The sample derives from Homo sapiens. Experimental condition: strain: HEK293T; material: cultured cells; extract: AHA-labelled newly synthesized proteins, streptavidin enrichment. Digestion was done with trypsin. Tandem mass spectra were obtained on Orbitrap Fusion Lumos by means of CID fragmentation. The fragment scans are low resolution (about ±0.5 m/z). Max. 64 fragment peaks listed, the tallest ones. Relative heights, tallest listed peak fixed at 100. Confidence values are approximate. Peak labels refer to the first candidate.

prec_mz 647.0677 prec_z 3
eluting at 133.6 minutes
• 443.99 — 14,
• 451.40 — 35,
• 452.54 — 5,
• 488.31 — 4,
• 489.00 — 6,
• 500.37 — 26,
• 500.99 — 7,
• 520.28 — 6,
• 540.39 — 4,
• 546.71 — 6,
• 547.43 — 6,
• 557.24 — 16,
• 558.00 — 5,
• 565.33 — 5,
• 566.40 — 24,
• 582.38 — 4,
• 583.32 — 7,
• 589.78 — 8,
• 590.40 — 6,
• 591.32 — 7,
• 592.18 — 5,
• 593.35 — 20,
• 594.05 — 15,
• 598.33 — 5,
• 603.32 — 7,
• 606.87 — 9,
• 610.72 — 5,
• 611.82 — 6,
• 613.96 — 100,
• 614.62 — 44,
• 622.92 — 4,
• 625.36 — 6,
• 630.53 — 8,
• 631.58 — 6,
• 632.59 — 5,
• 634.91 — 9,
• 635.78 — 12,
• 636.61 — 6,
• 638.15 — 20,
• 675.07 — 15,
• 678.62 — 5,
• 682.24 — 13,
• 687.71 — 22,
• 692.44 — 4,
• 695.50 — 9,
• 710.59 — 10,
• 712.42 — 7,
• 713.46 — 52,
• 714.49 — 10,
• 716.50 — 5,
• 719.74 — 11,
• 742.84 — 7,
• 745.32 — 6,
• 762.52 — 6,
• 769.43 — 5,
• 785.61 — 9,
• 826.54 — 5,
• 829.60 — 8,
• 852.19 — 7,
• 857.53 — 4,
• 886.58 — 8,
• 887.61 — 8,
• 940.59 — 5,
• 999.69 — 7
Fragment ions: 451.40 -> y1, 566.40 -> y2, 713.46 -> y3, 826.54 -> y4, 940.59 -> y5, 716.50 -> b4, 829.60 -> b5, 886.58 -> b6, 443.99 -> b6^2+, 999.69 -> b7, 500.37 -> b7^2+, 613.96 -> b9^2+, 687.71 -> b10^2+, 695.50 -> y3-H2O, 452.54 -> y1 13C, 714.49 -> y3 13C
Candidate: (+304.21)-VAQILGINIFDK(+304.21)
ID confidence: 0.99
PTMs: a TMTpro tag on the N-terminus and a TMTpro tag on K12; Cleavages seen: 8 of 11; From protein: Zinc finger protein 318 (ZNF318, Q5VUA4); Taxon: Homo sapiens; Observed mass: 1938.181 Da; Residues whose order the peaks leave open: V1-I4